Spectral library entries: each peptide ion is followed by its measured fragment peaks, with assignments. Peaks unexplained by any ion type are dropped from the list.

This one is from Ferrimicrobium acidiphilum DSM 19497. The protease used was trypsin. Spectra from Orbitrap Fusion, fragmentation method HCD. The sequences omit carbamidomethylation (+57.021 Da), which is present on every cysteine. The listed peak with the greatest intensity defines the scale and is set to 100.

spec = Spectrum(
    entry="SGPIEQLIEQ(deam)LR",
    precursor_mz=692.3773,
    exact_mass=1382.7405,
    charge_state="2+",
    msms={
    242.113: (18, "b(3)"),
    288.206: (17, "y(2)"),
    340.191: (12, "internal PIE"),
    620.354: (41, "y(10)^2"),
    659.375: (57, "y(5)"),
    772.459: (41, "y(6)"),
    900.518: (75, "y(7)"),
    1029.560: (100, "y(8)")
}
)
Estimated confidence: confident, 98%

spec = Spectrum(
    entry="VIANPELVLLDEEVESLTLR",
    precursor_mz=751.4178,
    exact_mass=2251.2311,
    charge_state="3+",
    msms={
    213.159: (18, "b(2)"),
    389.250: (30, "y(3)"),
    487.204: (17, "internal LDEE"),
    589.368: (55, "y(5)"),
    624.338: (27, "b(6)"),
    718.411: (100, "y(6)"),
    737.422: (32, "b(7)"),
    817.478: (85, "y(7)"),
    836.491: (82, "b(8)"),
    946.521: (49, "y(8)"),
    949.572: (49, "b(9)"),
    1062.665: (18, "b(10)"),
    1075.576: (23, "y(9)"),
    1190.603: (52, "y(10)"),
    1303.664: (26, "y(11)")
}
)
Estimated confidence: confident, 99%

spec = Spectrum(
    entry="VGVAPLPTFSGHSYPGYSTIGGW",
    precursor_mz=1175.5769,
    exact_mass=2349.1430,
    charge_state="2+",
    msms={
    183.150: (12, "internal PL-28"),
    205.097: (7, "y(1)"),
    211.145: (14, "internal PL"),
    228.134: (10, "internal GVA"),
    256.166: (30, "b(3)"),
    262.120: (6, "y(2)"),
    282.183: (10, "internal APL"),
    299.209: (14, "a(4)"),
    319.142: (11, "y(3)"),
    327.203: (24, "b(4)"),
    359.195: (6, "internal STIG"),
    424.255: (11, "b(5)"),
    432.226: (15, "y(4)"),
    509.347: (16, "a(6)"),
    533.274: (5, "y(5)"),
    537.342: (41, "b(6)"),
    620.308: (16, "y(6)"),
    907.411: (8, "y(17)^2"),
    907.919: (14, "y(17)^2 iso1"),
    937.446: (100, "y(9)"),
    950.972: (26, "b(19)-18^2"),
    959.978: (6, "b(19)^2"),
    1012.481: (28, "y(19)^2"),
    1012.984: (40, "y(19)^2 iso1"),
    1048.004: (8, "y(20)^2"),
    1163.639: (7, "b(12)"),
    1167.070: (10, "precursor-17^2"),
    1250.654: (11, "b(13)"),
    1324.598: (7, "y(12)"),
    1381.631: (8, "y(13)"),
    1382.624: (11, "y(13) iso1"),
    1385.717: (8, "a(14)"),
    1395.703: (22, "b(14)-18"),
    1413.721: (48, "b(14)"),
    1414.717: (54, "b(14) iso1"),
    1468.661: (15, "y(14)"),
    1730.863: (17, "b(17)"),
    1731.861: (20, "b(17) iso1"),
    1813.824: (72, "y(17)"),
    1814.823: (95, "y(17) iso1"),
    1926.928: (7, "y(18)")
}
)
Estimated confidence: confident, 99%